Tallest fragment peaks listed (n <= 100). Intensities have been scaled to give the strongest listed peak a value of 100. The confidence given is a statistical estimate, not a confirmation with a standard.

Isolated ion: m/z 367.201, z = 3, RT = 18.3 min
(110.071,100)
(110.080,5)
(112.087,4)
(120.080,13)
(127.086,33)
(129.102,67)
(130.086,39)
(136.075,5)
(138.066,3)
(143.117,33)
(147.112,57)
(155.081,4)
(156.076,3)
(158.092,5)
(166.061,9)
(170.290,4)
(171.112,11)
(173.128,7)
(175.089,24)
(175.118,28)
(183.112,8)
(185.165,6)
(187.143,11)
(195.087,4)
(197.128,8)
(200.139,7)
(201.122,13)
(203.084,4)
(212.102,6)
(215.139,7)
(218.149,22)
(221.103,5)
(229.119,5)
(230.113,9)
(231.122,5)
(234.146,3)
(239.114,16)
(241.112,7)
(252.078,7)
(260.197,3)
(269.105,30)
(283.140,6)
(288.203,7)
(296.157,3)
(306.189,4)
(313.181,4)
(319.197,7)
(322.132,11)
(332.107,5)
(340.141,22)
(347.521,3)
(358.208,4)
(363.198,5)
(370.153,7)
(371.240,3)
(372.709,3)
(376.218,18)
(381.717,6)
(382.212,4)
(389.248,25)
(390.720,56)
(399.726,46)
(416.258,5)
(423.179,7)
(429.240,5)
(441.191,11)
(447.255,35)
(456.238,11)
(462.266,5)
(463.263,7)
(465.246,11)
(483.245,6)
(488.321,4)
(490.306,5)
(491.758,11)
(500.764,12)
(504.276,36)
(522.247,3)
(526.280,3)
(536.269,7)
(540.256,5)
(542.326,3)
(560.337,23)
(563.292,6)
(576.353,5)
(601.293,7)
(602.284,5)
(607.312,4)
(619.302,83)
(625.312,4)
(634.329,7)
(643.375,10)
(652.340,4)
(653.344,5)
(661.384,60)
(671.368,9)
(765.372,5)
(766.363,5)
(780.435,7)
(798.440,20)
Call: VAMHTIAGTAK
Certainty: almost certain, 99%
Modifications: none
Calculated monoisotopic mass: 1098.5856 Da
Explained intensity: 65%
Cleavages seen: 10 of 10
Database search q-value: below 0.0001
Observed mass: 1098.581 Da
Assignments:
110.071 imm H
129.102 y1-H2O
661.384 y7
147.112 y1
390.720 y8-H2O++
399.726 y8++
130.086 y1-NH3
447.255 y5
143.117 a2
269.105 internal MH
175.089 internal AM-CO
560.337 y6
340.141 internal AMH
218.149 y2
798.440 y8
376.218 y4
239.114 internal HT
201.122 y2-NH3
500.764 y10++
491.758 y10-H2O++
441.191 internal AMHT
465.246 y9++
187.143 internal TI-CO
171.112 b2
456.238 y9-H2O++
643.375 y7-H2O
230.113 internal AGT
197.128 internal TI-H2O
200.139 y2-H2O
370.153 internal MHT
241.112 internal MH-CO
319.197 y3
215.139 internal TI
780.435 y8-H2O
212.102 internal AGT-H2O
429.240 y5-H2O
653.344 b6
221.103 internal HT-H2O
540.256 b5
203.084 internal AM
358.208 y4-H2O
522.247 b5-H2O
542.326 y6-H2O

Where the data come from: Protease used: trypsin. The instrument was Orbitrap Exploris 480, and the fragmentation method was HCD.